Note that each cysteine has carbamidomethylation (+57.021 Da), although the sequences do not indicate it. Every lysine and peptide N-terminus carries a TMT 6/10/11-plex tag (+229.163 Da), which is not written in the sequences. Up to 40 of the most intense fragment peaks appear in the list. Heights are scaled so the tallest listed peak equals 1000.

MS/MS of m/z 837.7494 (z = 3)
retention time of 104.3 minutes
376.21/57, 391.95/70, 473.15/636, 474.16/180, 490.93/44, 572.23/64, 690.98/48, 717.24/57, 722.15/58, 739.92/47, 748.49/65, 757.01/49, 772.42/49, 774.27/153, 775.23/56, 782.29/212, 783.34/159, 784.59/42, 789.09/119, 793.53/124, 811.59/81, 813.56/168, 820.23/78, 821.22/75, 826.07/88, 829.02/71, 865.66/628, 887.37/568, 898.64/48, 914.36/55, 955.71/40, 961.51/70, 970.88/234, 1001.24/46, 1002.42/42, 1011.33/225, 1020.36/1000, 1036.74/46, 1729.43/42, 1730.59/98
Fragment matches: y1 +K (376.21), y2 +P (473.15), y5 +PLV (782.29), y5^2 (391.95), b11^2 (717.24), b13 +DT(ph) (1729.43), b13^2 (865.66), b16^2 +PLV (1020.36), y7-H3PO4^2 (490.93), y16-H3PO4^2 (955.71), b5-H2O (774.27), y13-H3PO4^2 or y12^2 (811.59), b16-H3PO4^2 or b15^2 (970.88), b16-H2O^2 or b16-NH3^2 (1011.33), y2 iso1 (474.16), b5-H2O iso1 (775.23)
Candidates, best first: {"CLSTTPPCDTADT(ph)PLVPK": "55%", "CLSTT(ph)PPCDTADTPLVPK": "25%", "CLSTTPPCDT(ph)ADTPLVPK": "10%"}
Positional isomers that this scan does not fully resolve.
Protein: RIKEN cDNA 2900026A02 gene (2900026A02Rik, A0A1B0GR85) | Protein positions: 631-648 | Protein's organism: Mus musculus | Precursor neutral mass: 2510.226 Da

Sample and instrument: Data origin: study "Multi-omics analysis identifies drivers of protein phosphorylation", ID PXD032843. Organism(s): Mus musculus. Sample conditions: strain: Collaborative Cross strains (mixed in multiplex); material: liver; treatment: fasted 6 hours; extract: Fe-NTA phosphopeptide enrichment; multiplexed samples: male and female mice of 58 Collaborative Cross strains plus pooled reference. Proteins were proteolysed with trypsin. The fragments were produced by CID. Fragment masses are of low resolution, good to about 0.5 m/z.